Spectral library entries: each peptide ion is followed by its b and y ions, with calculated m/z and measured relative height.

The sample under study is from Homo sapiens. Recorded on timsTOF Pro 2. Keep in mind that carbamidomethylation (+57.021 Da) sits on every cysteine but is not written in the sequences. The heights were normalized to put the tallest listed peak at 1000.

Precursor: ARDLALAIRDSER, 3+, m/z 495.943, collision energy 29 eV
343.172; 639 b_3 | 356.211; 692 b_7(2+) | 388.206; 602 y_6(2+) | 391.194; 549 y_3 | 456.257; 346 b_4 |
480.267; 1000 y_8(2+) | 506.221; 391 y_4 | 515.786; 812 y_9(2+) | 527.294; 353 b_5 | 572.328; 699 y_10(2+) |
591.833; 805 b_11(2+) | 629.841; 707 y_11(2+) | 640.378; 631 b_6 | 656.354; 489 b_12(2+) | 662.322; 278 y_5 |
711.415; 526 b_7 | 824.499; 519 b_8

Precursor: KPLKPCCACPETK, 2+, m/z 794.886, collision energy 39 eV
226.155; 1000 b_2 | 248.160; 804 y_2 | 339.239; 933 b_3 | 467.334; 338 b_4 | 474.256; 358 y_4 |
634.286; 588 y_5 | 705.324; 209 y_6 | 865.354; 459 y_7 | 884.448; 432 b_7 | 955.485; 358 b_8 |
1115.516; 527 b_9 | 1122.438; 263 y_9 | 1250.533; 74 y_10 | 1341.611; 892 b_11

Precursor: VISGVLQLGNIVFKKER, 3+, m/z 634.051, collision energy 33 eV
300.192; 365 b_3 | 304.162; 140 y_2 | 357.213; 239 b_4 | 432.257; 78 y_3 | 456.282; 215 b_5 |
517.311; 420 y_8(2+) | 560.352; 263 y_4 | 569.366; 352 b_6 | 602.364; 263 y_10(2+) | 666.393; 287 y_11(2+) |
707.420; 239 y_5 | 722.935; 1000 y_12(2+) | 772.470; 164 y_13(2+) | 800.980; 256 y_14(2+) | 806.488; 31 y_6 |
810.508; 198 b_8 | 844.496; 252 y_15(2+) | 901.038; 461 y_16(2+) | 919.572; 208 y_7 | 981.573; 256 b_10 |
1033.615; 136 y_8 | 1090.637; 334 y_9 | 1094.657; 96 b_11 | 1203.721; 287 y_10 | 1331.779; 147 y_11 |
1444.863; 113 y_12

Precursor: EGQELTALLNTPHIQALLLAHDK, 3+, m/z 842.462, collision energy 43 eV
315.130; 703 b_3 | 444.173; 579 b_4 | 470.236; 834 y_4 | 557.257; 884 b_5 | 583.320; 876 y_5 |
629.867; 438 y_11(2+) | 658.304; 611 b_6 | 678.393; 785 y_12(2+) | 696.404; 380 y_6 | 728.917; 760 y_13(2+) |
729.341; 223 b_7 | 785.939; 802 y_14(2+) | 809.488; 388 y_7 | 842.425; 901 b_8 | 842.481; 703 y_15(2+) |
899.023; 1000 y_16(2+) | 934.541; 785 y_17(2+) | 972.033; 397 b_18(2+) | 985.065; 727 y_18(2+) | 1008.584; 438 y_9 |
1028.575; 744 b_19(2+) | 1041.607; 479 y_19(2+) | 1106.128; 843 y_20(2+) | 1355.779; 174 y_12 | 1404.712; 74 b_13

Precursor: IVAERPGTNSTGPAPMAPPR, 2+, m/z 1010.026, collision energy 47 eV
369.224; 913 y_3 | 440.262; 1000 y_4 | 569.341; 272 b_5 | 836.445; 598 y_8 | 1351.696; 522 b_14

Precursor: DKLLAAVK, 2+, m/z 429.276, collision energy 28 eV
246.181; 479 y_2 | 317.218; 401 y_3 | 357.213; 514 b_3 | 388.255; 493 y_4 | 470.297; 1000 b_4 |
501.340; 753 y_5 | 541.334; 556 b_5 | 612.372; 458 b_6 | 614.424; 605 y_6 | 711.440; 85 b_7 |
742.519; 155 y_7

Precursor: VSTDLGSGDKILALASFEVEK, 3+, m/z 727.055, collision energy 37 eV
516.266; 398 b_5 | 537.277; 772 b_11(2+) | 738.367; 512 y_6 | 760.422; 415 y_14(2+) | 809.404; 252 y_7 |
832.368; 480 b_9 | 832.449; 846 y_16(2+) | 922.488; 675 y_8 | 946.504; 537 y_18(2+) | 960.463; 415 b_10 |
993.525; 1000 y_9 | 997.028; 488 y_19(2+) | 1040.544; 837 y_20(2+) | 1073.547; 724 b_11 | 1106.609; 350 y_10 |
1186.631; 374 b_12 | 1257.668; 244 b_13

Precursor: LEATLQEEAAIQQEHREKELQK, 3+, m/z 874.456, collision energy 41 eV
314.171; 584 b_3 | 415.219; 733 b_4 | 528.303; 852 b_5 | 662.852; 713 y_10(2+) | 774.436; 99 y_6 |
785.404; 238 b_7 | 818.942; 782 y_13(2+) | 854.460; 614 y_14(2+) | 918.982; 861 y_15(2+) | 983.503; 465 y_16(2+) |
1047.532; 614 y_17(2+) | 1104.074; 852 y_18(2+) | 1190.117; 1000 y_20(2+) | 1254.638; 861 y_21(2+)

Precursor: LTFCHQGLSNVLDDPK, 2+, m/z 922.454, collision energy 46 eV
244.166; 1000 y_2 | 359.193; 372 y_3 | 474.219; 987 y_4 | 587.304; 256 y_5 | 659.297; 494 b_5 |
787.356; 346 b_6 | 844.377; 327 b_7 | 887.447; 321 y_8 | 957.461; 250 b_8 | 1057.552; 314 y_10 |
1158.536; 282 b_10 | 1185.611; 276 y_11 | 1485.715; 205 b_13 | 1600.742; 500 b_14